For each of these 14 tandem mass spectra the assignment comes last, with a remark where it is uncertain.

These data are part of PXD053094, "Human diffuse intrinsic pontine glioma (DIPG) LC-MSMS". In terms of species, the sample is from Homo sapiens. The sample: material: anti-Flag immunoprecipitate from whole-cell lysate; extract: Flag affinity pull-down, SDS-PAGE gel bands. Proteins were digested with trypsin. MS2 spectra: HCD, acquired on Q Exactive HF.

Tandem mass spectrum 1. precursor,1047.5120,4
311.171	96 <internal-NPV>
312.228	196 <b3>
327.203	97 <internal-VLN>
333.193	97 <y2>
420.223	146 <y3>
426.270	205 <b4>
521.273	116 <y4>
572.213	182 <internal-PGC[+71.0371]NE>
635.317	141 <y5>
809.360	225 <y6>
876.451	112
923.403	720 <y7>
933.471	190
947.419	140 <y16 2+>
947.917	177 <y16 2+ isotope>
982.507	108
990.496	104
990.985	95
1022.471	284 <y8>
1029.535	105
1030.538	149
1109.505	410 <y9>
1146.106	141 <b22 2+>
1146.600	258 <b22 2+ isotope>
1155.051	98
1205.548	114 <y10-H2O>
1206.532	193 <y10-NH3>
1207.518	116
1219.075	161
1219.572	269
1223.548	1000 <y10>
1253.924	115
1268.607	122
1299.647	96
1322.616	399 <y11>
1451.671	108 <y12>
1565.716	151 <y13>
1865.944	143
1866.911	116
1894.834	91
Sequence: VVLNPVNAGQPLHASSHQLVDNPGC[+71.0371]NEVNSVNC[+71.0371]NTSWK at M+3
P(correct): 60%
Close rivals: VVLNPVN[+0.9840]AGQPLHASSHQLVDNPGC[+71.0371]NEVNSVNC[+71.0371]NTSWK at M+2, 15%

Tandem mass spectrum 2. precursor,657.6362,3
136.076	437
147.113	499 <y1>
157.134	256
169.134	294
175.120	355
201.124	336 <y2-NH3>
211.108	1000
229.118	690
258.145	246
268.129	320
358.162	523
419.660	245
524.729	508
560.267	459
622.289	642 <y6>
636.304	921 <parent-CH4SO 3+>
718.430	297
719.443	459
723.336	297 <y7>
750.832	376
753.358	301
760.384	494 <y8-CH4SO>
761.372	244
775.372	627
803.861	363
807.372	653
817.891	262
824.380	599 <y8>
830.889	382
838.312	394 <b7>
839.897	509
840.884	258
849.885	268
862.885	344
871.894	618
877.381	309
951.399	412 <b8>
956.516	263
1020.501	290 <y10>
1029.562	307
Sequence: S[+79.9663]VELEEALPVTTAEGM[+15.9949]AK
P(correct): 65%

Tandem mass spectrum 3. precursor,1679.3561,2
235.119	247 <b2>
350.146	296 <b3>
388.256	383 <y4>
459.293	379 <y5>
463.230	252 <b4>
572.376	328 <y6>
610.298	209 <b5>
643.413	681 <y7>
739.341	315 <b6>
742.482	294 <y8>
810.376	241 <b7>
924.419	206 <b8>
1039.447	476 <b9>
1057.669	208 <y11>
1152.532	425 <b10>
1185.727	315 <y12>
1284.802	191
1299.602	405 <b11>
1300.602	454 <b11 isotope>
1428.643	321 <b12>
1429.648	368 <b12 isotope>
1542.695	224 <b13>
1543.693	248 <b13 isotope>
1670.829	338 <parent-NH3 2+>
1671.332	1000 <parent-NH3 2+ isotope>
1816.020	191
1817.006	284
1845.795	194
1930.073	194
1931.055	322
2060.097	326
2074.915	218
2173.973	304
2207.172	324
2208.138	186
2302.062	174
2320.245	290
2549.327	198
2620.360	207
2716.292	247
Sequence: PHDIFEANDLFENGNMTQVQTTLVALAGLAK
P(correct): 99%
Modifications: none
Elemental formula: C148H233N39O48S
Matched intensity: 69%
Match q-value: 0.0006

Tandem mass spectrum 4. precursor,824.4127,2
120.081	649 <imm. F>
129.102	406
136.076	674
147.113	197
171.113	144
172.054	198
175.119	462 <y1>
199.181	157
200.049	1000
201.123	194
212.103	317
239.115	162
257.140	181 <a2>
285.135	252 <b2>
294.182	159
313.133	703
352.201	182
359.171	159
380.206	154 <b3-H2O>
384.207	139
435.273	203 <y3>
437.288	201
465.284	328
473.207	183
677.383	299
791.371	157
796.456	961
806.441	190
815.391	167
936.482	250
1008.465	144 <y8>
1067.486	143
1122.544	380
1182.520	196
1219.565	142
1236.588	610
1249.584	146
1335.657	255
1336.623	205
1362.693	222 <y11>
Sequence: HFLQIAEEEDFLR at M+1
P(correct): 75%

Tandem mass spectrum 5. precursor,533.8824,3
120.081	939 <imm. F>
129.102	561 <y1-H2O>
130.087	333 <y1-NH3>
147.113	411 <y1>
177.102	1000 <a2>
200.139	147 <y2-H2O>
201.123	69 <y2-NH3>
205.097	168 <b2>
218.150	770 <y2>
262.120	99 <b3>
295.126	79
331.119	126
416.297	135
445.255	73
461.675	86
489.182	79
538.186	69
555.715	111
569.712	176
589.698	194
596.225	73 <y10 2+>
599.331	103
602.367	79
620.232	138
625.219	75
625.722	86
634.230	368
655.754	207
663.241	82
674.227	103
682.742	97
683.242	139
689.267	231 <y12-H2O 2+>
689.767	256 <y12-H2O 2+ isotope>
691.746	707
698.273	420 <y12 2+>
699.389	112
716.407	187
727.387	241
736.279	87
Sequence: GFGFVDFNSEEDAK plus a calcium ion in place of two protons (+37.947 Da), site not determined
P(correct): 40%

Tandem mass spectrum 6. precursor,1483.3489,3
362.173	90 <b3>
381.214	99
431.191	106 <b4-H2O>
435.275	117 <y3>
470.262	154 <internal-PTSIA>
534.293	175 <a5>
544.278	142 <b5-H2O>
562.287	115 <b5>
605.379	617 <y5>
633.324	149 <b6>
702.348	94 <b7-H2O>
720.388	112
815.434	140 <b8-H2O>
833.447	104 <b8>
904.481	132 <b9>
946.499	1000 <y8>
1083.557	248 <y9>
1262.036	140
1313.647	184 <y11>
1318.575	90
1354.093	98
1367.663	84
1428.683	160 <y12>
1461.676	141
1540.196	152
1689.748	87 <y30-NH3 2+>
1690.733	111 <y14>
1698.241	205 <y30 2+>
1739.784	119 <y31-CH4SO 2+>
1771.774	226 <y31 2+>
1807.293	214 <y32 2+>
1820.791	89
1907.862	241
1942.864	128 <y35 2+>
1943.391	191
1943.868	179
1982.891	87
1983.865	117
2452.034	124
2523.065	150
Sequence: YPTSIASLAFSN[+0.9840]DGTTLAIASSYMYEM[+15.9949]DDTEHPEDGIFIR at M+2
P(correct): 90%
Modifications: deamidation on N12 and oxidation on M27
Elemental formula: C195H289N45O70S2
Matched intensity: 70%

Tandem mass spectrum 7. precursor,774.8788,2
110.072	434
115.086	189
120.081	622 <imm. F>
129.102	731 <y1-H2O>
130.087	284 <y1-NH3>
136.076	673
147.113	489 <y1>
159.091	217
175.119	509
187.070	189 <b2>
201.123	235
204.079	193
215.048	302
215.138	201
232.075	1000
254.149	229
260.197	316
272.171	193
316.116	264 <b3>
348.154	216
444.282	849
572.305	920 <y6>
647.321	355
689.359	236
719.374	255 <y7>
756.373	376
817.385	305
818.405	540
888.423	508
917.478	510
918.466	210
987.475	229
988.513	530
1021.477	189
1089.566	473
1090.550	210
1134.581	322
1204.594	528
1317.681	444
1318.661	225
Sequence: ADEVEALTFPPSSGK at M+1
P(correct): 70%

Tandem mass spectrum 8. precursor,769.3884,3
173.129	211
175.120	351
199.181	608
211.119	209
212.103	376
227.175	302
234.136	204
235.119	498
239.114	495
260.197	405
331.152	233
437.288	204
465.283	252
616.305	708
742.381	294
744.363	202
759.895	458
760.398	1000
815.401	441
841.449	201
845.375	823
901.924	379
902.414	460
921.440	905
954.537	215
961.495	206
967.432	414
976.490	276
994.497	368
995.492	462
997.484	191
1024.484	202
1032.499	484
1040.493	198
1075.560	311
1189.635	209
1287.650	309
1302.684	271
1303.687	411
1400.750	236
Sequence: unassigned

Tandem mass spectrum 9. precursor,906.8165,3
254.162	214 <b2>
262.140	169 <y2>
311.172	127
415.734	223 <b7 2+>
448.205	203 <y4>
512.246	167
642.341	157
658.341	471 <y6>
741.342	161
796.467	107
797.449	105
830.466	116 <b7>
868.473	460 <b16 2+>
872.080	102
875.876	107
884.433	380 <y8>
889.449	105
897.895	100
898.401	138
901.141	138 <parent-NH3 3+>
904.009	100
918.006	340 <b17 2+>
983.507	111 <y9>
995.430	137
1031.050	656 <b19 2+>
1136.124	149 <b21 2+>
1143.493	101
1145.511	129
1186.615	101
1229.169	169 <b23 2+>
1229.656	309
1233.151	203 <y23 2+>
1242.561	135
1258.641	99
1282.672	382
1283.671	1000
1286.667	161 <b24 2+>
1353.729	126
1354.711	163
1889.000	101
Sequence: PRPPRPEPPPGLMALEVPEPLGEDK
P(correct): 90%
Modifications: none
Elemental formula: C122H196N32O36S
Matched intensity: 49%
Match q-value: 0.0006

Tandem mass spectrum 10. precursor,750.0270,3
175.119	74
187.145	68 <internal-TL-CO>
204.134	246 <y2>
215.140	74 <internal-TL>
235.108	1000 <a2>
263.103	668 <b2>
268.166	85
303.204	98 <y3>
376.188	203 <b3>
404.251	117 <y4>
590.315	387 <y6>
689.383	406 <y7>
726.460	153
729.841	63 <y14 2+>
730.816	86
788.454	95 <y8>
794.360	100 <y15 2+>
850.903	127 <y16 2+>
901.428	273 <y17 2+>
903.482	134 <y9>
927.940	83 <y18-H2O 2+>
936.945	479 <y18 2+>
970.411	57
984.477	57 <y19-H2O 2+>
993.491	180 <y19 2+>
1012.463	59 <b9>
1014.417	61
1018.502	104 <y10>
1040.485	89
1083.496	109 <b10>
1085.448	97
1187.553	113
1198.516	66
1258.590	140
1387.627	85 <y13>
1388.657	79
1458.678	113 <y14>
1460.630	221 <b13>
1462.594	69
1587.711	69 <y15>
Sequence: DFIATLEAEAFDDVVGETVGK with a sodium ion in place of a proton (+21.982 Da) (unlocalised)
P(correct): 90%

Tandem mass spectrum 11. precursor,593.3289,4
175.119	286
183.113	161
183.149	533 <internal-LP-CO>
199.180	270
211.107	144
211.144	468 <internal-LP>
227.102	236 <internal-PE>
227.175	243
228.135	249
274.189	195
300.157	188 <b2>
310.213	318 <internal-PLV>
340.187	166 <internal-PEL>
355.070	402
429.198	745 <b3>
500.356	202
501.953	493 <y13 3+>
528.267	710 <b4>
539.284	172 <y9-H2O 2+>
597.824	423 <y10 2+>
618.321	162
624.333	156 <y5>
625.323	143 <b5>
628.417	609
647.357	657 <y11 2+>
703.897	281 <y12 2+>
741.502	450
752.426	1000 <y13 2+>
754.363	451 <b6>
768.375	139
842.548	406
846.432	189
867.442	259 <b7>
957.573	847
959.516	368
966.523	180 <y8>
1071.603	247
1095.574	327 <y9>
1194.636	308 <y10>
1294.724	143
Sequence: [+57.0215]-IEEVPELPLVVEDKVEGYKK
P(correct): 70%

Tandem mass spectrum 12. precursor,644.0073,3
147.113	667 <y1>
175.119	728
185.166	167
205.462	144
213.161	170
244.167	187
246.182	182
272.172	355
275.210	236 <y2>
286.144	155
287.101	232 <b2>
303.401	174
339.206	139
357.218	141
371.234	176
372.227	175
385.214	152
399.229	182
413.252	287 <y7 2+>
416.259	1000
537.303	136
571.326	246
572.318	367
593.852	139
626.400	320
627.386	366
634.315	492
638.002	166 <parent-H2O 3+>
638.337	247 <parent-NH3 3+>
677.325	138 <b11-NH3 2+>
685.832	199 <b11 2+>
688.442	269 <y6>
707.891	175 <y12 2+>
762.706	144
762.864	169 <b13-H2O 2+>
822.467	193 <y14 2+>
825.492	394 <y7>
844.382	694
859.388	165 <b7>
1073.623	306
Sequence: [+57.0215]-NDTKEDVFVHQTAIKK
P(correct): 70%

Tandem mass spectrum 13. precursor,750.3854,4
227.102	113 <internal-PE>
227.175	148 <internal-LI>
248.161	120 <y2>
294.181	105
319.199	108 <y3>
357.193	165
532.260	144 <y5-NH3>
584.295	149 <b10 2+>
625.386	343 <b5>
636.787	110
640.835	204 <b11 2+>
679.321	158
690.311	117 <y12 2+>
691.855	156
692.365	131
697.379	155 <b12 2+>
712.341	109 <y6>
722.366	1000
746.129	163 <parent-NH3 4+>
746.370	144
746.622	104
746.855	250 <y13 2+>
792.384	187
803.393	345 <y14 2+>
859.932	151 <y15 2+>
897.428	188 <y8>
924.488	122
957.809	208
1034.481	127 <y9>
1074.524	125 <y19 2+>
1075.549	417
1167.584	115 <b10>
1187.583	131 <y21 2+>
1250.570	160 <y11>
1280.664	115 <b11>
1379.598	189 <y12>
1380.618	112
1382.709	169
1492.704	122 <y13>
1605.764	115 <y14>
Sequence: KFVIHPESNN[+0.9840]LIIIETDHNAYTEATK
P(correct): 55%
Close rivals: KFVIHPESN[+0.9840]NLIIIETDHNAYTEATK, 40%

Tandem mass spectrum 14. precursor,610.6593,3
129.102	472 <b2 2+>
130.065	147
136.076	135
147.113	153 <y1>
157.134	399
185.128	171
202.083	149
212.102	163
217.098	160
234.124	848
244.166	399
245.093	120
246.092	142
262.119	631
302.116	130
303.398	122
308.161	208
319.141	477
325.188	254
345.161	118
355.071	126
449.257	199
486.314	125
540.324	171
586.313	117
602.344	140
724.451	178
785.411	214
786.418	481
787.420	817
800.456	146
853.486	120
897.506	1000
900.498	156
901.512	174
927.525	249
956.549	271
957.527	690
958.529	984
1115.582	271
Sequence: KKETELPSSQNVSPASK
P(correct): 40%